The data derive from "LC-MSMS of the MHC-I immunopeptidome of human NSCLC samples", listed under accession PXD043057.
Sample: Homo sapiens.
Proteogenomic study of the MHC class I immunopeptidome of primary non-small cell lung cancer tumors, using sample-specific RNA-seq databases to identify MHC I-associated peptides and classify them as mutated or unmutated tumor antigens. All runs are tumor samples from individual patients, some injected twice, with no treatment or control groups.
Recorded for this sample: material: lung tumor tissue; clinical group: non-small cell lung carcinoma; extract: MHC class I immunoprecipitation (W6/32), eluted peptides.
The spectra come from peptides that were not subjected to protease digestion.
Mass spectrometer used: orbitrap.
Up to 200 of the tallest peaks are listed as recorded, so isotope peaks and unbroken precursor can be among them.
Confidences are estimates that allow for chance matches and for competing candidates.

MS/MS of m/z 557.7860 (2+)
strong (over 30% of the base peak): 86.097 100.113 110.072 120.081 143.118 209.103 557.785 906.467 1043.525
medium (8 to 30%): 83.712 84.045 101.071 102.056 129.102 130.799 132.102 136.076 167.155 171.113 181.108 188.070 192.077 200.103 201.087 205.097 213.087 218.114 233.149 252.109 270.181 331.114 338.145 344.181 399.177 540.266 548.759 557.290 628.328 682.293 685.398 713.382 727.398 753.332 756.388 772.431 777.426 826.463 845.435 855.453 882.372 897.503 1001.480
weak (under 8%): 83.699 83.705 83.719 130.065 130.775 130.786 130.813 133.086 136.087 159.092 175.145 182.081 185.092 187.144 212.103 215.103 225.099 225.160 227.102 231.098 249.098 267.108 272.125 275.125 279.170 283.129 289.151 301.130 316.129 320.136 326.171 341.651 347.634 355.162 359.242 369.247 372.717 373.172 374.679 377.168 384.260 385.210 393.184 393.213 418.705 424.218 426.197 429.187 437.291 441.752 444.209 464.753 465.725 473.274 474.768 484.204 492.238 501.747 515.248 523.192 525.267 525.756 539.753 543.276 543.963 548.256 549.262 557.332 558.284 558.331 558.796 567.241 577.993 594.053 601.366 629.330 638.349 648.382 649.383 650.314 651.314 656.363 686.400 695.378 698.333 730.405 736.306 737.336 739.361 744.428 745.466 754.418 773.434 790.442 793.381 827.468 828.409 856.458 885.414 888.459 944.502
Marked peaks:
- y1, 132.102
- y2, 279.170
- y5, 648.382
- y6, 777.426
- y7, 906.467
- y8, 1043.525
- b2, 209.103
- b3, 338.145
- b7^2, 418.705
- b8^2, 492.238
- y7-H2O, 888.459
- b3-H2O, 320.136
- a2, 181.108
- p^2, 557.785
- immonium E-H2O, 84.045
- immonium L/I, 86.097
- immonium E, 102.056
- immonium H, 110.072
- immonium F, 120.081
- p^2 13C, 558.284
- y5 13C, 649.383
Best match: AHEENVRFI
Match probability: 99%
Close rivals: n/a
Mods: none | Elemental formula: C49H75N15O15 | Theoretical neutral mass: 1113.5567 Da | Precursor mass error: +0.7 ppm | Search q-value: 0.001 | Protein: Mapk-regulated corepressor-interacting protein 1 (MCRIP1, C9JLW8) | Protein's organism: Homo sapiens | Residues whose order the peaks leave open: N5-R7